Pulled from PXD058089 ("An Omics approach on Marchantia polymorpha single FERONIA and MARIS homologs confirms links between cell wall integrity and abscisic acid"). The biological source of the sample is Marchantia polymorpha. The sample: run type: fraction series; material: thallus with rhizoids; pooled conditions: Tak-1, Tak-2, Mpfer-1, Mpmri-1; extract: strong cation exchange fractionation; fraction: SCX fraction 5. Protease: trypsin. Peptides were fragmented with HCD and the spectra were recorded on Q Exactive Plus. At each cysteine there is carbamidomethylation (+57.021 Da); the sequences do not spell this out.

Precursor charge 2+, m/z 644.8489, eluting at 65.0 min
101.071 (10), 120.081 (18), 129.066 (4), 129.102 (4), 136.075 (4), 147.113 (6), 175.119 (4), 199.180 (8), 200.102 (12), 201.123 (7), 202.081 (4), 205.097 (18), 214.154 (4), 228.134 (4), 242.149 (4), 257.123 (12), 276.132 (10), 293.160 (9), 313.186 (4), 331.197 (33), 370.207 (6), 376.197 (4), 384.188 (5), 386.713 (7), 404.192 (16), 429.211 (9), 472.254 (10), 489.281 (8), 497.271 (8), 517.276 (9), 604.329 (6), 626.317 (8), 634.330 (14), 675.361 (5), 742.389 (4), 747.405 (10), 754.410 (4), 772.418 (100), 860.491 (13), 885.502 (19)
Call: FGAQLPAGSALEK
Confidence: 0.99
Other contenders: none found
Mods: none | Mass error: +0.7 ppm | Share of listed intensity explained: 69% | Cleavages seen: 8 of 12 | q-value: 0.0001 | Stretches of unproven order: F1-G2, S9-E12
Labelled peaks: 147.113 y1; 604.329 y6; 675.361 y7; 772.418 y8; 386.713 y8^2; 885.502 y9; 205.097 b2; 276.132 b3; 404.192 b4; 517.276 b5; 742.389 b8; 129.102 y1-18; 754.410 y8-18; 376.197 a4; 489.281 a5; 129.066 GA internal; 200.102 AQ internal; 214.154 QL-28 internal; 242.149 QL internal; 257.123 GAQ internal; 313.186 AQL internal; 370.207 GAQL internal; 384.188 PAGSA internal; 497.271 PAGSAL internal; 101.071 Q immonium; 120.081 F immonium